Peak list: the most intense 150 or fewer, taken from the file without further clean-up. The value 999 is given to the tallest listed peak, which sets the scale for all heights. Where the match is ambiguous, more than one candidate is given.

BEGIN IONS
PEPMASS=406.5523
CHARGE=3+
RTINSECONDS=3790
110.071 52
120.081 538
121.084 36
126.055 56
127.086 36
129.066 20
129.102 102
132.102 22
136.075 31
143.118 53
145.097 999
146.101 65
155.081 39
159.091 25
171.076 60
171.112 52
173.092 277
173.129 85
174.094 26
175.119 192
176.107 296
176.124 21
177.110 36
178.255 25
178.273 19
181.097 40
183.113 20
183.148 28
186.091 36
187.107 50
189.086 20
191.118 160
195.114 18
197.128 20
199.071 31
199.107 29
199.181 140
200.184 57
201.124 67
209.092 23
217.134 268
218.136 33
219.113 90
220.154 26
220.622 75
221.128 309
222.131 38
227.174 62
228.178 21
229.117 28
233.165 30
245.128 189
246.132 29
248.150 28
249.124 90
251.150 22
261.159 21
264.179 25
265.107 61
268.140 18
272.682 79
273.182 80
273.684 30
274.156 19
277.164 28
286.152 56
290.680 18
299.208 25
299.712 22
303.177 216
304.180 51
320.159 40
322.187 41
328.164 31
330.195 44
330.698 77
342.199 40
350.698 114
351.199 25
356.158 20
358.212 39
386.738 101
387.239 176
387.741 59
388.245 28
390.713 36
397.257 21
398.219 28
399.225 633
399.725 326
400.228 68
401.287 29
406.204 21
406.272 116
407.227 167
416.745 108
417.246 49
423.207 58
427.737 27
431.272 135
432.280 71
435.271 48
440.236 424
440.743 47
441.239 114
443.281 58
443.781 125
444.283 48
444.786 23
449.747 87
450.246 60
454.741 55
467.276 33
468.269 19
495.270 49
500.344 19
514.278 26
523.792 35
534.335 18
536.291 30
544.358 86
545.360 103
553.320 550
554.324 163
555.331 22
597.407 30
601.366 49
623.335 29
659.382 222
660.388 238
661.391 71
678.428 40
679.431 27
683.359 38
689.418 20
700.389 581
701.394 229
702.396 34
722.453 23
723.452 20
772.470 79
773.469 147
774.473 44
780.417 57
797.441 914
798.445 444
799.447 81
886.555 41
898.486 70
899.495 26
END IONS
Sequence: TAFTPFLHQR (almost certain, 99%)
Precursor mass error: -0.2 ppm; Matched intensity: 65%; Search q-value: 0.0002; From protein: Folliculin (FLCN, Q8NFG4); Organism: Homo sapiens; Neutral mass: 1216.635 Da; Residues the ladder does not order: T1-A2
Fragment ions:
- a2+, 145.097
- y6+, 797.441
- y6++, 399.225
- y5+, 700.389
- y4+, 553.320
- immonium F, 120.081
- y6+ M+1, 798.445
- y3+, 440.236
- y6++ M+1, 399.725
- internal FT-CO, 221.128
- b2+, 173.092
- internal PF-CO, 217.134
- y5+ M+1, 701.394
- y2+, 303.177
- y1+, 175.119
- internal PF, 245.128
- y4+ M+1, 554.324
- internal AF-CO, 191.118
- y3+ M+1, 441.239
- y5++, 350.698
- internal FT, 249.124
- internal AF, 219.113
- y7++, 449.747
- y6+ M+2, 799.447
- y3++, 220.622
- y7+, 898.486
- y6++ M+2, 400.228
- a2+ M+1, 146.101
- y7++ M+1, 450.246
- y3-NH3+, 423.207
- y6-NH3+, 780.417
- y2-NH3+, 286.152
- internal TP-CO, 171.112
- immonium H, 110.071
- y2+ M+1, 304.180
- internal PFLH, 495.270
- b3+, 320.159
- internal TP-H2O, 181.097
- b2-H2O+, 155.081
- internal PFL, 358.212
- y5-NH3+, 683.359
- internal FT-CO M+1, 222.131
- immonium F M+1, 121.084
- y6-NH3++, 390.713
- y5+ M+2, 702.396
- internal PF-CO M+1, 218.136
- y4-NH3+, 536.291
- internal FL-CO, 233.165
- internal PFLHQ, 623.335
- internal TP, 199.107
- internal PF M+1, 246.132
- y4++, 277.164
- internal FLH, 398.219
- y8-H2O++, 514.278
- b2+ M+1, 174.094
- y7+ M+1, 899.495
- y5++ M+1, 351.199
- internal LH, 251.150
- y4+ M+2, 555.331
- internal FL, 261.159
- y1+ M+1, 176.124
Apparently also in the isolation window: ESILLDIKQR, charge 3, m/z 405.58; its peaks: y3+ 431.272, y4+ 544.358, y5+ 659.382, y6+ 772.470

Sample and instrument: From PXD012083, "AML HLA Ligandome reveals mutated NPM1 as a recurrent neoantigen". The sample derives from Homo sapiens. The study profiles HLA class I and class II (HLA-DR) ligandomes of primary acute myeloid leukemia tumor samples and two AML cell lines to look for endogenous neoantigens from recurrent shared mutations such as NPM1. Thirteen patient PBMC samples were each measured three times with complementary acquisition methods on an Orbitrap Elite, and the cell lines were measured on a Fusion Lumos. Sample details: clinical group: acute myeloid leukemia; extract: HLA-bound peptides (immunoprecipitation). Proteolytic digestion was not part of the sample preparation. Dissociation method: HCD.